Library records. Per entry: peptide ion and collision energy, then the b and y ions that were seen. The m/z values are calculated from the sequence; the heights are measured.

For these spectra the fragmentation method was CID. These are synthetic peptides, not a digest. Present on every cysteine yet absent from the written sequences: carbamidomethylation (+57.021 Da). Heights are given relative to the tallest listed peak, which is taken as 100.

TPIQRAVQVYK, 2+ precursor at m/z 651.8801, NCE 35
199.11: 1 (b2) / 310.18: 48 (y2) / 312.19: 3 (b3) / 334.20: 1 (b6^2)
354.21: 3 (y6^2) / 383.73: 1 (b7^2) / 409.24: 21 (y3) / 432.26: 1 (y7^2)
440.25: 2 (b4) / 447.76: 21 (b8^2) / 496.29: 7 (y8^2) / 497.30: 25 (b9^2)
537.30: 20 (y4) / 552.83: 10 (y9^2) / 578.83: 9 (b10^2) / 596.35: 9 (b5)
601.36: 12 (y10^2) / 636.37: 8 (y5) / 667.39: 5 (b6) / 707.41: 8 (y6)
766.46: 32 (b7) / 863.51: 7 (y7) / 894.52: 42 (b8) / 991.57: 10 (y8)
993.58: 100 (b9) / 1104.65: 5 (y9) / 1156.65: 47 (b10) / 1201.71: 1 (y10)

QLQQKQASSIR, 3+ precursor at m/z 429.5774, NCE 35
175.12: 3 (y1) / 188.12: 1 (y3^2) / 231.64: 9 (y4^2) / 242.15: 7 (b2)
267.16: 5 (y5^2) / 288.20: 7 (y2) / 313.68: 20 (b5^2) / 331.19: 13 (y6^2)
370.21: 7 (b3) / 375.24: 25 (y3) / 377.71: 19 (b6^2) / 395.23: 32 (y7^2)
413.23: 37 (b7^2) / 456.75: 6 (b8^2) / 459.26: 38 (y8^2) / 462.27: 100 (y4)
498.27: 5 (b4) / 500.26: 1 (b9^2) / 523.29: 28 (y9^2) / 533.30: 69 (y5)
579.83: 8 (y10^2) / 626.36: 19 (b5) / 661.36: 8 (y6) / 754.42: 1 (b6)
789.46: 1 (y7) / 825.46: 1 (b7)

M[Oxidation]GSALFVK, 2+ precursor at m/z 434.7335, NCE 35
147.11: 19 (y1) / 205.06: 50 (b2) / 246.18: 61 (y2) / 289.19: 5 (y5^2)
292.10: 25 (b3) / 332.71: 4 (y6^2) / 361.22: 3 (y7^2) / 363.13: 7 (b4)
393.25: 100 (y3) / 476.22: 21 (b5) / 506.33: 25 (y4) / 577.37: 65 (y5)
623.29: 27 (b6) / 664.40: 47 (y6) / 721.42: 33 (y7) / 722.35: 36 (b7)

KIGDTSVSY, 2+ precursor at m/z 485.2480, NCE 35
182.08: 36 (y1) / 242.19: 2 (b2) / 258.14: 1 (b5^2) / 269.11: 73 (y2)
299.21: 1 (b3) / 351.20: 1 (b7^2) / 368.18: 3 (y3) / 394.71: 8 (b8^2)
414.23: 6 (b4) / 455.21: 4 (y4) / 515.28: 5 (b5) / 556.26: 5 (y5)
602.31: 5 (b6) / 671.29: 1 (y6) / 701.38: 100 (b7) / 728.31: 6 (y7)
788.41: 71 (b8) / 841.39: 1 (y8)

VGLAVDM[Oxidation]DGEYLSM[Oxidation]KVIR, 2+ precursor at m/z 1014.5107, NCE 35
288.20: 1 (y2) / 341.22: 8 (b4) / 387.27: 9 (y3) / 440.29: 7 (b5)
515.37: 10 (y4) / 555.31: 17 (b6) / 606.33: 5 (y10^2) / 662.40: 9 (y5)
702.35: 5 (b7) / 737.36: 20 (y12^2) / 749.43: 34 (y6) / 794.87: 16 (y13^2)
817.38: 54 (b8) / 821.38: 4 (b15^2) / 844.41: 29 (y14^2) / 862.52: 26 (y7)
870.91: 2 (b16^2) / 874.40: 5 (b9) / 879.92: 30 (y15^2) / 927.45: 9 (b17^2)
936.47: 19 (y16^2) / 964.98: 26 (y17^2) / 1003.44: 15 (b10) / 1025.58: 29 (y8)
1154.62: 11 (y9) / 1166.50: 9 (b11) / 1211.65: 100 (y10) / 1279.59: 14 (b12)
1326.67: 23 (y11) / 1366.62: 3 (b13) / 1473.71: 36 (y12) / 1513.65: 3 (b14)
1588.73: 30 (y13) / 1641.75: 2 (b15) / 1687.80: 6 (y14) / 1740.82: 5 (b16)
1853.90: 18 (b17) / 1871.92: 1 (y16)

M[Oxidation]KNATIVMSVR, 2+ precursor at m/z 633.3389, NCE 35
274.19: 8 (y2) / 276.14: 19 (b2) / 296.17: 1 (y5^2) / 338.18: 1 (b6^2)
361.22: 17 (y3) / 390.18: 12 (b3) / 403.23: 6 (y7^2) / 453.23: 2 (b8^2)
461.22: 11 (b4) / 492.26: 28 (y4) / 546.28: 6 (b10^2) / 559.82: 9 (y10^2)
562.27: 12 (b5) / 591.33: 59 (y5) / 675.35: 11 (b6) / 704.41: 42 (y6)
774.42: 11 (b7) / 805.46: 51 (y7) / 876.50: 66 (y8) / 905.46: 10 (b8)
990.54: 100 (y9) / 992.49: 5 (b9) / 1091.56: 9 (b10) / 1118.64: 3 (y10)

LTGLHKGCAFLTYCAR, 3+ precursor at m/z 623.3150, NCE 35
175.12: 1 (y1) / 215.14: 6 (b2) / 246.16: 2 (y2) / 272.16: 4 (b3)
285.13: 2 (y4^2) / 335.65: 3 (y5^2) / 354.21: 1 (b7^2) / 385.24: 4 (b4)
392.19: 6 (y6^2) / 406.19: 11 (y3) / 434.23: 17 (b8^2) / 465.73: 4 (y7^2)
469.75: 10 (b9^2) / 501.25: 7 (y8^2) / 522.30: 9 (b5) / 543.28: 30 (b10^2)
569.25: 53 (y4) / 581.26: 11 (y9^2) / 599.82: 47 (b11^2) / 609.77: 12 (y10^2)
650.35: 28 (b12^2) / 650.40: 28 (b6) / 670.30: 96 (y5) / 673.82: 15 (y11^2)
707.42: 8 (b7) / 731.88: 9 (b13^2) / 742.35: 49 (y12^2) / 783.38: 48 (y6)
798.89: 10 (y13^2) / 811.89: 5 (b14^2) / 827.40: 100 (y14^2) / 847.41: 10 (b15^2)
867.45: 4 (b8) / 877.93: 12 (y15^2) / 930.45: 13 (y7) / 938.49: 5 (b9)
1001.49: 6 (y8) / 1085.56: 6 (b10) / 1161.52: 1 (y9) / 1198.64: 2 (b11)
1218.54: 3 (y10) / 1299.69: 1 (b12) / 1346.63: 1 (y11)

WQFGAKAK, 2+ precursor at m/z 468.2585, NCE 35
147.11: 1 (y1) / 209.14: 1 (y4^2) / 218.15: 3 (y2) / 237.66: 1 (y5^2)
311.19: 1 (y6^2) / 315.15: 38 (b2) / 346.24: 3 (y3) / 375.22: 1 (y7^2)
417.28: 2 (y4) / 462.21: 6 (b3) / 474.30: 10 (y5) / 519.24: 1 (b4)
590.27: 1 (b5) / 621.37: 100 (y6) / 718.37: 1 (b6) / 749.43: 7 (y7)
789.40: 3 (b7)